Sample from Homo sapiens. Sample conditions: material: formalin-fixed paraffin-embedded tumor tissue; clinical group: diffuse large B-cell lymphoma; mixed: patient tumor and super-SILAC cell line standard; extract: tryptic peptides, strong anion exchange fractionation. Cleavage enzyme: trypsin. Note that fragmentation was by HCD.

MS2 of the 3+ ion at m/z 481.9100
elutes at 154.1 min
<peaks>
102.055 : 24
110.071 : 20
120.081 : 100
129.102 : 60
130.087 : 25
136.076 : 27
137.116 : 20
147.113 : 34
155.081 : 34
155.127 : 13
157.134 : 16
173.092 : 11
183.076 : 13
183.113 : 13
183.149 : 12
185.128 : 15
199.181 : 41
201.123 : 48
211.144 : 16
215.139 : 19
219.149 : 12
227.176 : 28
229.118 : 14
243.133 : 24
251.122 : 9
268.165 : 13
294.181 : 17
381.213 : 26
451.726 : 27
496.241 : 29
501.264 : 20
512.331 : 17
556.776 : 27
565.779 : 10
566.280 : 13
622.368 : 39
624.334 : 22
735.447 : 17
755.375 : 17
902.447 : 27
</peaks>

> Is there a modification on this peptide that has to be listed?
Reportable modification: yes; deamidation on N9.

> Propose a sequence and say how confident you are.
EAIEVFMKN(deam)SFK (0.99)

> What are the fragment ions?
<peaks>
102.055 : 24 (a1)
110.071 : 20 (?)
120.081 : 100 (imm(F))
129.102 : 60 (y1-H2O)
130.087 : 25 (y1-NH3)
136.076 : 27 (?)
137.116 : 20 (?)
147.113 : 34 (y1)
155.081 : 34 (?)
155.127 : 13 (?)
157.134 : 16 (AI-CO internal)
173.092 : 11 (a2)
183.076 : 13 (b2-H2O)
183.113 : 13 (?)
183.149 : 12 (?)
185.128 : 15 (AI internal)
199.181 : 41 (?)
201.123 : 48 (EV-CO internal)
211.144 : 16 (?)
215.139 : 19 (IE-CO internal)
219.149 : 12 (?)
227.176 : 28 (?)
229.118 : 14 (EV internal)
243.133 : 24 (IE internal)
251.122 : 9 (?)
268.165 : 13 (?)
294.181 : 17 (y2)
381.213 : 26 (y3)
451.726 : 27 (y7++)
496.241 : 29 (y4)
501.264 : 20 (y8++)
512.331 : 17 (?)
556.776 : 27 (y9-H2O++)
565.779 : 10 (y9++)
566.280 : 13 (y9++ isotope)
622.368 : 39 (?)
624.334 : 22 (y5)
735.447 : 17 (?)
755.375 : 17 (y6)
902.447 : 27 (y7)
</peaks>

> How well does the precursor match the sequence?
By calculation the m/z is 481.9111, which means an error of -2.3 ppm.